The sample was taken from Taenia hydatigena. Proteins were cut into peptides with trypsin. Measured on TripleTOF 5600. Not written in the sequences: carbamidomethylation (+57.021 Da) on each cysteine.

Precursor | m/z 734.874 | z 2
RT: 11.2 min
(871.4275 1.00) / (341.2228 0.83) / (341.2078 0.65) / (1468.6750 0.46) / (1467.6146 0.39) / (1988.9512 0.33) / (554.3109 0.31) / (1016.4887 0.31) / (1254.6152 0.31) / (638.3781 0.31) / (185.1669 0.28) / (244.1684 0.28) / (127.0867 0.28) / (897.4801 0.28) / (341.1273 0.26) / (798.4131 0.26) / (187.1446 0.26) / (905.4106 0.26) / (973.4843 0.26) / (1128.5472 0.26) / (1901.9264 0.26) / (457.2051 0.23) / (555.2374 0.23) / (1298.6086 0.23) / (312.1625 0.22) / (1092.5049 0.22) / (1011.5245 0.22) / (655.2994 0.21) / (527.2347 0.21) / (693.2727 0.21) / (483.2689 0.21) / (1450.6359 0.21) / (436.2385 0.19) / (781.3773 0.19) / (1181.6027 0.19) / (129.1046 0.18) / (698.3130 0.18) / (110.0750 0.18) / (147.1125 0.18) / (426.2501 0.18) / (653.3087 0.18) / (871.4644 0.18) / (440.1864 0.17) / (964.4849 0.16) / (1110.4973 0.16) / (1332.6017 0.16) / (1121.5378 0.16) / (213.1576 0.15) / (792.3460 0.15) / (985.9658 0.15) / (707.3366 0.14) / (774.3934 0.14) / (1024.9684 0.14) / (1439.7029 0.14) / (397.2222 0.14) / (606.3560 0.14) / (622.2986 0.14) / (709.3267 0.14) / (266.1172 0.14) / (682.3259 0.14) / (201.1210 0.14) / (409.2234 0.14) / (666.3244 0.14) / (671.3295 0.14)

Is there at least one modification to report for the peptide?
No reportable modification.

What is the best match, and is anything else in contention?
{"TLDQNVCPTVPPK": "99%"}

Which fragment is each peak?
y1 147.1125
a2 187.1446
y2 244.1684
y3 341.2228
int. DQNV 457.2051
b5-NH3 555.2374
y6 638.3781
b6 671.3295
y7-NH3 781.3773
y7 798.4131
y8 897.4801
y9 1011.5245
b10 1128.5472
y11 1254.6152

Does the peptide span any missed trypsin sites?
Count: 0.

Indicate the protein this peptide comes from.
Succinate dehydrogenase [ubiquinone] flavoprotein subunit, mitochondrial (TcWFU_004820, A0ABR4QDN9, Taenia crassiceps), residues 632 to 644; it is shared, with other genes numbering 1.

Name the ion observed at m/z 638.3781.
At m/z 638.3781 the ion is y6, which denotes the last 6 residues (PTVPPK), charge 1+.

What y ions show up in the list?
y1, y2, y3, y6, y7, y8, y9 and y11.